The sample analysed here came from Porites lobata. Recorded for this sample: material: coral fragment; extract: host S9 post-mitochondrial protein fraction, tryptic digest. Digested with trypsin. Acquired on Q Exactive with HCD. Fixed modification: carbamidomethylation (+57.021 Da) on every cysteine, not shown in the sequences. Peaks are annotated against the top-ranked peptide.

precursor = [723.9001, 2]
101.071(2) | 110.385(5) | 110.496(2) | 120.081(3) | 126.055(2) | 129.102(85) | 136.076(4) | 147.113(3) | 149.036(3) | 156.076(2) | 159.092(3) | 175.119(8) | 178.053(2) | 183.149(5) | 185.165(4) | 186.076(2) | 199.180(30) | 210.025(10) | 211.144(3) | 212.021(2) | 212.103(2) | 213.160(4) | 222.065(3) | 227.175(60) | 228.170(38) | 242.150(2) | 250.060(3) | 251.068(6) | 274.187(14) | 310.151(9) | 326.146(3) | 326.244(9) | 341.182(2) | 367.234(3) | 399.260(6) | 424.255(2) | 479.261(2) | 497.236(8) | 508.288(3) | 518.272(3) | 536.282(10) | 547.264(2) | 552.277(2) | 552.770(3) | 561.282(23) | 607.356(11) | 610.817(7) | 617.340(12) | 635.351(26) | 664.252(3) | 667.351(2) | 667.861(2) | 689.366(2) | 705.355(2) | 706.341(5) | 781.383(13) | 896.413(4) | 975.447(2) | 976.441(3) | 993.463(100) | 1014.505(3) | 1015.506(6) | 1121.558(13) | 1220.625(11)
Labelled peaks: y1 = 175.119 | y2 = 274.187 | y6 = 781.383 | y7 = 896.413 | y8 = 993.463 | y8^2 = 497.236 | y9 = 1121.558 | y9^2 = 561.282 | y10 = 1220.625 | y10^2 = 610.817 | b2 = 227.175 | b3 = 326.244 | y8-H2O = 975.447 | y8-NH3 = 976.441 | y9-H2O^2 = 552.277 | y9-NH3^2 = 552.770 | a2 = 199.180 | internal-IV-CO = 185.165 | internal-IV = 213.160 | internal-VK = 228.170 | internal-KPD = 341.182 | imm(Y) = 136.076
Best candidate: LIVKPDNTYEVR
Estimated probability: 99%
Modified residues: none
Elemental formula: C65H107N17O20
Calculated mass: 1445.7878 Da
Error: -1.5 ppm
Share of listed intensity explained: 57%
Backbone bonds with an ion: 7 of 11
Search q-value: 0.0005
Protein match: Calreticulin (PLOB_00030976, A0ABN8MUR4)
Protein positions: 176-187
Species: Porites lobata
Specificity: one end was not made by the enzyme
Stretches of unproven order: N7-E10